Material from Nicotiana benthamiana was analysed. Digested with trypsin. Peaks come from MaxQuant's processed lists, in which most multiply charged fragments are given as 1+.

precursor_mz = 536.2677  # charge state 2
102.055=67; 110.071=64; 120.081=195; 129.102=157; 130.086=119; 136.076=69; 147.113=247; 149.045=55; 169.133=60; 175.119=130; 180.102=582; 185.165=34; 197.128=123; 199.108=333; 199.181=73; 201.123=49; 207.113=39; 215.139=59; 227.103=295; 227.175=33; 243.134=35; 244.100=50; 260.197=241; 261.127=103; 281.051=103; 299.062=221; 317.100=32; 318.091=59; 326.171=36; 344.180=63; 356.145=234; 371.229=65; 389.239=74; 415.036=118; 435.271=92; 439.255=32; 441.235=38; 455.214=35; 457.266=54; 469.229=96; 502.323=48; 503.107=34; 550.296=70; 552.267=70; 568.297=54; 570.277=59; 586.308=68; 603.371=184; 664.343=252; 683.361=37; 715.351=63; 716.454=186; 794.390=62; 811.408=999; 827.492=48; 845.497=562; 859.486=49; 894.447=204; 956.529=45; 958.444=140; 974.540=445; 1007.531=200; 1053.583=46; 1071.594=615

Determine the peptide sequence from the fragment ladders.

Precursor: m/z 536.2677; charge: 2+; neutral mass: 1070.521 Da.

Stepping through the y ions from the C-terminus, beginning from water plus a proton (19.018):
y1 175.119: +156.101 = R
y3 435.271: +260.152 = possibly F + L/I (order not shown)
y4 550.296: +115.025 = D
y5 664.343: +114.047 = N
y6 811.408: +147.065 = F
y7 958.444: +147.036 = M(+15.99)
The gap from the last y ion to the whole peptide (MH+) is 113.08, which corresponds to L/I

The steps fix LM[+15.9949]FND<260.152>R, where a mass stands for residues that they leave open. Leu and Ile weigh the same, so both are written L.

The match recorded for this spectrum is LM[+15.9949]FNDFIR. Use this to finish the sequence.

Gap 260.152 -> FI (260.152)
The peptide's calculated mass is 1070.522 Da.

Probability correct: 0.99
Annotated peaks: 120.081 is Imm-F; 175.119 is y1+; 197.128 is b2-CH4SO+; 261.127 is b2+; 435.271 is y3+; 550.296 is y4+; 664.343 is y5+; 794.390 is y6-NH3+; 811.408 is y6+; 894.447 is y7-CH4SO+; 958.444 is y7+